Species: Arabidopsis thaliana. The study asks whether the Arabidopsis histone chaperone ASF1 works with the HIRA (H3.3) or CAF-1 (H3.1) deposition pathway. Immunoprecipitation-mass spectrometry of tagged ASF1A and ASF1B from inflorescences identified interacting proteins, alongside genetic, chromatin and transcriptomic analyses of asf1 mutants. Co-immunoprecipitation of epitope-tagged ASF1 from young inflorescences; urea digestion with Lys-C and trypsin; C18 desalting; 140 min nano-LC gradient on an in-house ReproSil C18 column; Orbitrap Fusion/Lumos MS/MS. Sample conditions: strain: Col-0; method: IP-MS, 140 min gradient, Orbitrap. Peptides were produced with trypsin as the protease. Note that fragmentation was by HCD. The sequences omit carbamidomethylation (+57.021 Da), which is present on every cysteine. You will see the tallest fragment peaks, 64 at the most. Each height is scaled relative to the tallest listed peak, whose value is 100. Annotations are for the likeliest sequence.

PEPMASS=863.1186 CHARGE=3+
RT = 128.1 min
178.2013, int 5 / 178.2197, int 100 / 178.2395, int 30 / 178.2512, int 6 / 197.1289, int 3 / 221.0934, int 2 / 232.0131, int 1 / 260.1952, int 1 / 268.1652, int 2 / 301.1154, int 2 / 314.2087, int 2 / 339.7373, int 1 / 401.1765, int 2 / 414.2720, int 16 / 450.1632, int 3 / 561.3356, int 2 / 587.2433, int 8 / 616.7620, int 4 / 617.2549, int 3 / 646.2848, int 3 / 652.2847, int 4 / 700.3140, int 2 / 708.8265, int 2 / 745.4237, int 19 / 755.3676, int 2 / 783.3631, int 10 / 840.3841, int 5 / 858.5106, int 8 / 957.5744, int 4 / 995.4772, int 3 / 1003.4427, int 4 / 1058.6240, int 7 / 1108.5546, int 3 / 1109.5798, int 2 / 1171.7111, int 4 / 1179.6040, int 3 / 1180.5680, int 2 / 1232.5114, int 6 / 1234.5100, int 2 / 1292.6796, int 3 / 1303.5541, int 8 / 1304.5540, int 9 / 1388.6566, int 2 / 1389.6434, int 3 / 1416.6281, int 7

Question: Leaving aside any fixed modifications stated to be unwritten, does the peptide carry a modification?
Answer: No.

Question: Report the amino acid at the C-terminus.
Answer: Lysine [K].

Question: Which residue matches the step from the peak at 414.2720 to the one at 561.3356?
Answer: The step is 147.0636; phenylalanine (F) has residue mass 147.0684 and matches it.

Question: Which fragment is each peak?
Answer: y2 +IK 260.1952; y4 +PG 414.2720; y5 +F 561.3356; y7 +PS 745.4237; y8 +L 858.5106; y9 +V 957.5744; y10 +T 1058.6240; y11 +I 1171.7111; b3 +RED 401.1765; b5 +GE 587.2433; b7 +PV 783.3631; b8 +G 840.3841; b9 +Y 1003.4427; b11 +ND 1232.5114; b11²⁺ 616.7620; b12 +A 1303.5541; b12²⁺ 652.2847; b13 +L 1416.6281; b13²⁺ 708.8265; b4-NH3²⁺ 221.0934; b13-NH3²⁺ 700.3140; a7 755.3676; internal PGI 268.1652; internal NDA 301.1154; internal ITV 314.2087; internal GYND 450.1632; internal PVGYND 646.2848; b12 isotope 1304.5540

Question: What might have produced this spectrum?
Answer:
1. REDGEPVGYNDALITVLPSFPGIK - 99%

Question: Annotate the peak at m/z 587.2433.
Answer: That peak, m/z 587.2433, is b5: the first 5 residues (REDGE), charge 1+.

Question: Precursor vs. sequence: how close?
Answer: Calculated m/z 863.1183 implies an error of +0.4 ppm.